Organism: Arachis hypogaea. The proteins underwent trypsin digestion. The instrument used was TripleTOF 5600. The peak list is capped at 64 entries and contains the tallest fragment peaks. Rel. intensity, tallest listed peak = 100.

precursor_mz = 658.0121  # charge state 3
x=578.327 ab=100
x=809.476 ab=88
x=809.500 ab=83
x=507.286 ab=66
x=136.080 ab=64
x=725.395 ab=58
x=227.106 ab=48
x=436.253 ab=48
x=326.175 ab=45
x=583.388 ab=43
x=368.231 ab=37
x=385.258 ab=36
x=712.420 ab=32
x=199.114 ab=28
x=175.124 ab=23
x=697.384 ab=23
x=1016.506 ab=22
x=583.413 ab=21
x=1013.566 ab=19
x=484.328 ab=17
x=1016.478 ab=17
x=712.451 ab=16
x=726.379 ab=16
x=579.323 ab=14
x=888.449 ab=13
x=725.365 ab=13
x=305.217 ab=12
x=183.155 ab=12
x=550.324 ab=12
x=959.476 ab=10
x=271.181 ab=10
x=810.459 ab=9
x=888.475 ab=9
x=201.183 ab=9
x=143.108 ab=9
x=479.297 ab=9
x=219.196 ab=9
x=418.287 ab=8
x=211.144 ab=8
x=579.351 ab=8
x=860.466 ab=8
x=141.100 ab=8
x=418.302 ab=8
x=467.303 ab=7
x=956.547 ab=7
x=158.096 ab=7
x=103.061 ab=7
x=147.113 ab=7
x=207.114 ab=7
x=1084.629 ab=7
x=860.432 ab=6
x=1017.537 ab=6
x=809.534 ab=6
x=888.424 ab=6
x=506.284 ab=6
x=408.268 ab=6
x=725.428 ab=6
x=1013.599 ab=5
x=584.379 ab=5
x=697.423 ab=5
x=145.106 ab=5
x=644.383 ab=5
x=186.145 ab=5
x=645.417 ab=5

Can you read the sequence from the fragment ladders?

The precursor m/z of 658.0121 at charge 3+ translates to a neutral mass of 1971.014 Da.

Take water plus a proton (19.018) as the start and read the y series from the C-terminus:
y? 385.258: +366.240 = an unresolved gap
y? 484.328: +99.070 = V
y? 583.388: +99.060 = V
y? 712.420: +129.032 = E
y? 809.476: +97.056 = P
y? 956.547: +147.071 = F
y? 1013.566: +57.019 = G
From the end of the y ladder to the whole peptide (MH+): 958.46 = an unresolved gap

b ladder from the N-terminus, baseline proton = 1.007:
b1 436.253: +435.246 = M with the terminal +304.21
b2 507.286: +71.033 = A
b3 578.327: +71.041 = A
b4 725.395: +147.068 = F
b5 888.449: +163.054 = Y
b6 959.476: +71.027 = A
b7 1016.506: +57.030 = G

That gives (itraq8)-MAAFYAGFPEVV[gap 366.240]; these steps do not settle the rest.

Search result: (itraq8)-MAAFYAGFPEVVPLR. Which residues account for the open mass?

366.240: PLR, 366.238 by calculation
The whole peptide comes to 1971.059 Da, against 1971.014 measured.

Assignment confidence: 0.99
Peak labels:
- 211.144: internal-PL
- 271.181: y2-NH3+
- 368.231: y3-NH3+
- 385.258: y3+
- 436.253: b1+
- 467.303: y4-NH3+
- 479.297: a2+
- 484.328: y4+
- 507.286: b2+
- 550.324: a3+
- 578.327: b3+
- 583.388: y5+
- 712.420: y6+
- 725.395: b4+
- 809.476: y7+
- 888.449: b5+
- 956.547: y8+
- 959.476: b6+
- 1013.566: y9+
- 1016.506: b7+
- 1084.629: y10+